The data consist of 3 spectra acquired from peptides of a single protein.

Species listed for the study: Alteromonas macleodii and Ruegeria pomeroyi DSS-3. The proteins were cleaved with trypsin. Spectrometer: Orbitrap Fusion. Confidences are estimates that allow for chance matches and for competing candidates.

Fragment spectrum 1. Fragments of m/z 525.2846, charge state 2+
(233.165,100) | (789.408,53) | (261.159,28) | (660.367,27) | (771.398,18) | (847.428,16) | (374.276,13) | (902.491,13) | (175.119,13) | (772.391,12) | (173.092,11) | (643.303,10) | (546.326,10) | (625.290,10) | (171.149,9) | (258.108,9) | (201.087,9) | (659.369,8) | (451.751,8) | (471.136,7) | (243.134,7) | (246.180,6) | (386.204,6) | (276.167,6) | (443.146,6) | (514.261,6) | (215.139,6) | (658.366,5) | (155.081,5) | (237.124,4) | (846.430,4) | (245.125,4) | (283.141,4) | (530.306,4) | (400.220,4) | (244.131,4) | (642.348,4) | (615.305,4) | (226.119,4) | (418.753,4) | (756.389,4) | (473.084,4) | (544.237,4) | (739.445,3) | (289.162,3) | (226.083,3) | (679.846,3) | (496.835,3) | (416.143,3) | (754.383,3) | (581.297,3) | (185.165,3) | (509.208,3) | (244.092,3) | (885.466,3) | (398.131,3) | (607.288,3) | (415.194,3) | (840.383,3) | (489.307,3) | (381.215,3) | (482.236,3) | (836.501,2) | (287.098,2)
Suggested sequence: FLENGDKVK
Assignment confidence: 99%
Interpreted peaks:
233.165  a2
789.408  y7
261.159  b2
660.367  y6
771.398  y7-H2O
374.276  y3
902.491  y8
772.391  y7-NH3
546.326  y5
451.751  y8^2
243.134  int. LE
246.180  y2
386.204  y7-H2O^2
215.139  int. LE-CO
400.220  int. GDKV
642.348  y6-H2O
544.237  b5-NH3
226.083  int. EN-H2O
416.143  int. ENGD
244.092  int. EN
885.466  y8-NH3
415.194  int. NGDK
489.307  y4
287.098  int. NGD

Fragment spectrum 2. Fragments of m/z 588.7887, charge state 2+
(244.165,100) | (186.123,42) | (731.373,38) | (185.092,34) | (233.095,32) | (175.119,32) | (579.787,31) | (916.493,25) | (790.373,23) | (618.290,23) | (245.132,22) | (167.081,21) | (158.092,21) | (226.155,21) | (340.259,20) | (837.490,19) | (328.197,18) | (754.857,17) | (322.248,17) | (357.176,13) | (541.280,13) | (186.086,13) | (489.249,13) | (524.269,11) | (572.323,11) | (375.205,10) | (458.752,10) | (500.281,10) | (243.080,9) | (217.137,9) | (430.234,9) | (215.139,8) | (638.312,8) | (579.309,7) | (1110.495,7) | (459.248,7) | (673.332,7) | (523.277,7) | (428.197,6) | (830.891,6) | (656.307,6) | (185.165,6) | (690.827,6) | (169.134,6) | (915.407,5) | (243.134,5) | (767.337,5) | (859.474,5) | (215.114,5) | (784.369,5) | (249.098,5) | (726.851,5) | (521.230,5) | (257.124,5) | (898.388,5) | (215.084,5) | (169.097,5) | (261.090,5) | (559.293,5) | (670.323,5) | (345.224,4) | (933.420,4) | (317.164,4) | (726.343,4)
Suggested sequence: EMGKIENMPK
Assignment confidence: 99%
Interpreted peaks:
244.165  y2
186.123  int. GK
731.373  y6
233.095  a2
579.787  precursor-H2O^2
916.493  y8
618.290  y5
226.155  y2-H2O
357.176  int. IEN
541.280  b5-H2O
489.249  y4
524.269  y9^2
375.205  y3
458.752  y8^2
243.080  b2-H2O
430.234  y7^2
215.139  int. IE-CO
428.197  b4-H2O
915.407  b8-H2O
243.134  int. IE
859.474  y7
784.369  b7-H2O
261.090  b2
559.293  b5
670.323  b6-H2O
933.420  b8
317.164  int. MGK

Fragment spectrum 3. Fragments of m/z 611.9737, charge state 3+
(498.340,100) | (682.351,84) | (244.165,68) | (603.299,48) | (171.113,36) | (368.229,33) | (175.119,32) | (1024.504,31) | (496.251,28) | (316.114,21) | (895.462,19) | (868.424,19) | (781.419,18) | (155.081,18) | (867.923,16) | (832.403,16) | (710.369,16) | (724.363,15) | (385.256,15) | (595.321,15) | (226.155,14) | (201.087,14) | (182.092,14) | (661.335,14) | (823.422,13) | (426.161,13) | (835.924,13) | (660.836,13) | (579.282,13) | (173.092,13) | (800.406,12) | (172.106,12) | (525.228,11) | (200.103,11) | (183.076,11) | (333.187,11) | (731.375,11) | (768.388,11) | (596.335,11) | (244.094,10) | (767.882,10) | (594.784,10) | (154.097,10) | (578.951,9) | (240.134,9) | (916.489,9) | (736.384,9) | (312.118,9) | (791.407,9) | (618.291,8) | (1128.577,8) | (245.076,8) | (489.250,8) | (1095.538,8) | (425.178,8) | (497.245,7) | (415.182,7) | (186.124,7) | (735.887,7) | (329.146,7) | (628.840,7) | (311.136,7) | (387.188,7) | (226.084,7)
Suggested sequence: VAEDVKEM(ox)GKIENMPK
Assignment confidence: 99%
Interpreted peaks:
244.165  y2
171.113  b2
316.114  int. AED
868.424  y15^2 iso1
867.923  y15^2
832.403  y14^2
710.369  y12^2
226.155  y2-H2O
661.335  y11^2 iso1
835.924  y15-CH4SO^2
660.836  y11^2
579.282  y15^3 iso1
800.406  y14-CH4SO^2
731.375  y6
768.388  y13^2 iso1
767.882  y13^2
578.951  y15^3
916.489  y8
736.384  y13-CH4SO^2 iso1
618.291  y5
1128.577  y10-CH4SO
489.250  y4
415.182  b4
735.887  y13-CH4SO^2
628.840  y11-CH4SO^2
387.188  a4

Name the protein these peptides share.
Translation initiation factor IF-3 (infC, Q5LQ58, Ruegeria pomeroyi).

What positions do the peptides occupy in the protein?
FLENGDKVK (120-128), VAEDVKEMGKIENMPK (151-166), EMGKIENMPK (157-166).

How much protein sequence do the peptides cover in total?
Coverage: 25 of 182 residues, 14%.